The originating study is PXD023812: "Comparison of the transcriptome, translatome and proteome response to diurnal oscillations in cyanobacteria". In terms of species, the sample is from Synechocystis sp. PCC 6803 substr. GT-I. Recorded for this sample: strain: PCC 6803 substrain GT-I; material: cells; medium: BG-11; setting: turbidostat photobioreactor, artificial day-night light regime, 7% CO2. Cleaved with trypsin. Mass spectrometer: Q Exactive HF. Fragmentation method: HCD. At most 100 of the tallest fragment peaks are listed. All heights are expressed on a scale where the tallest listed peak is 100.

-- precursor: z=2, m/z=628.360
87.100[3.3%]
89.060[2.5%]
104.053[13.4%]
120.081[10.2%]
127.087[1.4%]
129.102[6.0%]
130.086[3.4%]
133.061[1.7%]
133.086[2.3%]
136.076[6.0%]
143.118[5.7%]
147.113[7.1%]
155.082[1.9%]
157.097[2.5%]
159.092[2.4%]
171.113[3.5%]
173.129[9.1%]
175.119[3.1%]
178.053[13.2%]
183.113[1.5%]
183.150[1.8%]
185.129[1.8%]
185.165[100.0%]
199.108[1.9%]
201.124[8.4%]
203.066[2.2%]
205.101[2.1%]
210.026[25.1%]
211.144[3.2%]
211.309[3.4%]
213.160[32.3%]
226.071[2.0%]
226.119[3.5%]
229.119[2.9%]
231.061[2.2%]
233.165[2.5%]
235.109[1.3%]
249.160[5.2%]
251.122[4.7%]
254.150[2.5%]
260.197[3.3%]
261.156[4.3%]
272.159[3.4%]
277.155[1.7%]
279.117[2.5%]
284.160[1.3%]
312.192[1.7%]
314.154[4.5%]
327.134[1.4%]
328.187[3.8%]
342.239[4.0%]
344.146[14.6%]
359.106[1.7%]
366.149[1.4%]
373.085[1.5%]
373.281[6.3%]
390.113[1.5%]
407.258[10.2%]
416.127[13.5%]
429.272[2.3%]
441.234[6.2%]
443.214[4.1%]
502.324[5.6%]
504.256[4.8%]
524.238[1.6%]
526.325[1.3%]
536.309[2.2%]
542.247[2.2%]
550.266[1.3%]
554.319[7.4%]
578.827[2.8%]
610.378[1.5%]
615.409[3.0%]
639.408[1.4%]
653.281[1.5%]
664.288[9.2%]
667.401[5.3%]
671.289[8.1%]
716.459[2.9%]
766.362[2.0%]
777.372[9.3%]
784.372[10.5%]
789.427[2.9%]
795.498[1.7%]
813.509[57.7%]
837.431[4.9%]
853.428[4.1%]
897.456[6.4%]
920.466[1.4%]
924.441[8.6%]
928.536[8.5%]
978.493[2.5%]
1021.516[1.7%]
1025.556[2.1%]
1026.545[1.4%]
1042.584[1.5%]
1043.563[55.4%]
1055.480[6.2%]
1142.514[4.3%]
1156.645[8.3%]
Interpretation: VLN(+0.98)DPTLELLK
How sure: 0.99
Other candidates: none found
Modified residues: deamidation on N3
Intensity explained: 57%
Protein match: Delta-aminolevulinic acid dehydratase (hemB, P77969)
Order not fixed by the main ion series: none
What each peak is:
185.165  a2
813.509  y7
1043.563  y9
213.160  b2
344.146  internal-LN(+0.98)D
407.258  y7^2
928.536  y8
201.124  internal-LN(+0.98)-CO
1156.645  y10
554.319  internal-PTLEL
147.113  y1
373.281  y3
441.234  internal-PTLE
129.102  y1-H2O
502.324  y4
667.401  internal-PTLELL
443.214  b4
328.187  b3
171.113  internal-PT-CO
130.086  y1-NH3
260.197  y2
615.409  y5
229.119  internal-LN(+0.98)
716.459  y6
578.827  y10^2
231.061  internal-N(+0.98)D
203.066  internal-N(+0.98)D-CO
1025.556  y9-H2O
199.108  internal-PT
795.498  y7-H2O
312.192  internal-PTL
1026.545  y9-NH3